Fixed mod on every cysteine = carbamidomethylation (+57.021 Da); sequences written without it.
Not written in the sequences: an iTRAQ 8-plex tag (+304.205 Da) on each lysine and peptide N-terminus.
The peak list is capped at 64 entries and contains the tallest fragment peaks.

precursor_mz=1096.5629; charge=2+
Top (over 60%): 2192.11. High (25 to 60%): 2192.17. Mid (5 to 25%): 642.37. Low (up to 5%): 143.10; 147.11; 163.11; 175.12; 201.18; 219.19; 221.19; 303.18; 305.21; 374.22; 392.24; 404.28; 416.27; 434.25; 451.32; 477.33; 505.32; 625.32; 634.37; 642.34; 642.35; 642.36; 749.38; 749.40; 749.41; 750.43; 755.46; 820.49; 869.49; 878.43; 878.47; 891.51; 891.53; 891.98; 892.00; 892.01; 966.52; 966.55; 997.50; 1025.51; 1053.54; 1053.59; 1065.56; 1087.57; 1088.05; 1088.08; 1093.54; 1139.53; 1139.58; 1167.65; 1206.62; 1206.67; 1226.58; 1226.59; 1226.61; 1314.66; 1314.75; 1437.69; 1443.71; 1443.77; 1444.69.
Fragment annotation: 175.12 -> y1, 303.18 -> y2, 642.36 -> y5, 869.49 -> y7, 966.55 -> y8, 1053.59 -> y9, 1314.66 -> y11, 1443.71 -> y12, 392.24 -> b1, 505.32 -> b2, 634.37 -> b3, 749.40 -> b4, 878.43 -> b5, 1025.51 -> b6, 1139.53 -> b7, 1226.59 -> b8, 1437.69 -> b10, 625.32 -> y5-NH3, 477.33 -> a2, 1087.57 -> precursor-H2O(2+), 1088.05 -> precursor-NH3(2+), 2192.11 -> precursor, 305.21 -> whole tag
Peptide candidates: {"SIEDEFNSPNIPELQR": "very strong"}
Elemental formula: C88[13C]7H150N25[15N]O33
Calculated mass: 2191.1064 Da
Explained intensity: 60%
Cleavages seen: 13 of 15
From protein: NEDD8-activating enzyme E1 regulatory subunit (Ahy_B03g067133, A0A445A5W6)
Residues: 385-400
Organism: Arachis hypogaea
Measured neutral mass: 2191.111 Da
Order not shown by the fragments: P12-L14

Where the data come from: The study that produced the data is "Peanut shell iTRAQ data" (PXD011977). Biological source: Arachis hypogaea. The enzyme used for digestion was trypsin. Mass spectrometer: TripleTOF 5600.